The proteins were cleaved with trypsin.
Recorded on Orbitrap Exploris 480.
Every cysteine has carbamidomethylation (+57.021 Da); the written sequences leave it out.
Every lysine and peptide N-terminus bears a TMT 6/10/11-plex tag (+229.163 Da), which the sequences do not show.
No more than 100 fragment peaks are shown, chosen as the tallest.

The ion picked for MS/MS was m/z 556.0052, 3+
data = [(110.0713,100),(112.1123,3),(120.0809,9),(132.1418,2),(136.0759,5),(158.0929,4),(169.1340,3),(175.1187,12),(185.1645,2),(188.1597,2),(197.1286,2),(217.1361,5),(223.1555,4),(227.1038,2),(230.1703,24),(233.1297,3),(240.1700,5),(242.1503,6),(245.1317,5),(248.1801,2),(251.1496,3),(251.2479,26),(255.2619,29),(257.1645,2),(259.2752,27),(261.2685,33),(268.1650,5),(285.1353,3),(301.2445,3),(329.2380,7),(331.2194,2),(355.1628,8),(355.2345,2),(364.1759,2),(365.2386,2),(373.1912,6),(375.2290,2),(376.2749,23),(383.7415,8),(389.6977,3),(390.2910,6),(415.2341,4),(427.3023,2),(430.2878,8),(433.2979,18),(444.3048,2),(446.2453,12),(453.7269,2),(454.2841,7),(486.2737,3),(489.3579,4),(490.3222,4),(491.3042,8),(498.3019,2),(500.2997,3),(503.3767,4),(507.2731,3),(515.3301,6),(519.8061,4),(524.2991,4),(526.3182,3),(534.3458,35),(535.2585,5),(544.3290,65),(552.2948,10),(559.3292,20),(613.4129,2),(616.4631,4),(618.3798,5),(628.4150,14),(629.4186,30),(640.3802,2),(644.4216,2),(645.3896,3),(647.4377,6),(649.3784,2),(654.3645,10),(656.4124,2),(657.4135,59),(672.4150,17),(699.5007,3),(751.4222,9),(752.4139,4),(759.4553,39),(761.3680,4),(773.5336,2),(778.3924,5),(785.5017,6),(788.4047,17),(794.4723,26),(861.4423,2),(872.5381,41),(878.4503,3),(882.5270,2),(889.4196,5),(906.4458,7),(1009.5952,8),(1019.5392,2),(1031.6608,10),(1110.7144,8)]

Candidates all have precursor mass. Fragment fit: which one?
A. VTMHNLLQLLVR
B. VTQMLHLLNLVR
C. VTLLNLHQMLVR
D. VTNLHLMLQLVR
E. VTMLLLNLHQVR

Candidate D: VTNLHLMLQLVR. Matched b and y fragment ions: 6 for A, 4 for B, 4 for C, 14 for D and 3 for E.

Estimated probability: 99%
Ions assigned:
| m/z | ion |
|---|---|
| 110.0713 | imm. H |
| 158.0929 | y1-NH3 |
| 175.1187 | y1 |
| 217.1361 | internal LM-CO |
| 223.1555 | internal LH-CO |
| 230.1703 | whole tag |
| 242.1503 | internal LQ |
| 245.1317 | internal LM |
| 251.1496 | internal LH |
| 257.1645 | y2-NH3 |
| 301.2445 | a1 |
| 329.2380 | b1 |
| 355.2345 | internal LQL |
| 373.1912 | internal MLQ |
| 430.2878 | b2 |
| 454.2841 | b6^2 |
| 486.2737 | internal LMLQ |
| 498.3019 | y4-NH3 |
| 515.3301 | y4 |
| 519.8061 | b7^2 |
| 526.3182 | b3-H2O |
| 544.3290 | b3 |
| 628.4150 | y5 |
| 629.4186 | a4 |
| 640.3802 | b9^2 |
| 657.4135 | b4 |
| 759.4553 | y6 |
| 794.4723 | b5 |
| 872.5381 | y7 |
| 1009.5952 | y8 |